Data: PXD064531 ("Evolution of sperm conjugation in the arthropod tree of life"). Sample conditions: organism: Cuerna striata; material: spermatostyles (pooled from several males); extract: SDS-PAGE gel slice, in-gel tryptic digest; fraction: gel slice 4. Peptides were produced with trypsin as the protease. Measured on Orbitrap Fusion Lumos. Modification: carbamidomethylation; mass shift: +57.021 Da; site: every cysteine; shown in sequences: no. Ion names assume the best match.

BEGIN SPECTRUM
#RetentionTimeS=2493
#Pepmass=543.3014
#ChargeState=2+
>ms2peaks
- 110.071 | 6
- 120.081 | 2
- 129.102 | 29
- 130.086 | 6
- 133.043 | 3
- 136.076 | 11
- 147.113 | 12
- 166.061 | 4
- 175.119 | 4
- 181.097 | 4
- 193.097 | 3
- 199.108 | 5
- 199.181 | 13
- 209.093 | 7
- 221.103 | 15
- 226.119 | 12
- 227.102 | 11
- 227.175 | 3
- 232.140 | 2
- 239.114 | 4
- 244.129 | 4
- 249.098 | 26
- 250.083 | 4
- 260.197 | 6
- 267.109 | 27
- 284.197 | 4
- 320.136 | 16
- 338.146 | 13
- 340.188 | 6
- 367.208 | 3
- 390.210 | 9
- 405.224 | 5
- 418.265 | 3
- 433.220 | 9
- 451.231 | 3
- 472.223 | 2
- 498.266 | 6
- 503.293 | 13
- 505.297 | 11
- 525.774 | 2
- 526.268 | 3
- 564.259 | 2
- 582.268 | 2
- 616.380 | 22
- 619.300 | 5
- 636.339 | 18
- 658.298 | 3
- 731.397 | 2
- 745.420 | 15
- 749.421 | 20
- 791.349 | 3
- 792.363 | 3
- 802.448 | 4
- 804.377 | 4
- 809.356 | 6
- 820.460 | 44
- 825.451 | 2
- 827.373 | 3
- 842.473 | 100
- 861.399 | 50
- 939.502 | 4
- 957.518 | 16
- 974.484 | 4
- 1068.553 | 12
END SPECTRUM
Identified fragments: 175.119 -> y_1; 226.119 -> b_2-H2O; 227.102 -> b_2-NH3; 232.140 -> y_2; 244.129 -> b_2; 340.188 -> b_6-NH3^2+; 390.210 -> y_4; 503.293 -> y_5; 616.380 -> y_6; 745.420 -> y_7; 749.421 -> b_7-H2O; 825.451 -> y_8-NH3; 842.473 -> y_8
Peptide: DKPELLASGR
Match confidence: secure, 99%
Not ruled out: none found
Precursor error: +0.5 ppm | Explained intensity: 32% | Source protein: Protein-L-isoaspartate(D-aspartate) O-methyltransferase (g.11428, A0A1B6FE94) | Neutral mass: 1084.588 Da | Order taken from the database: D1-K2, A7-S8
Likely also present: EHALMSGTIK, 2+, precursor 543.78. Ions: 147.113 -> y_1; 260.197 -> y_2; 267.109 -> b_2; 338.146 -> b_3; 418.265 -> y_4; 451.231 -> b_4; 505.297 -> y_5; 582.268 -> b_5; 636.339 -> y_6; 820.460 -> y_8; 827.373 -> b_8; 957.518 -> y_9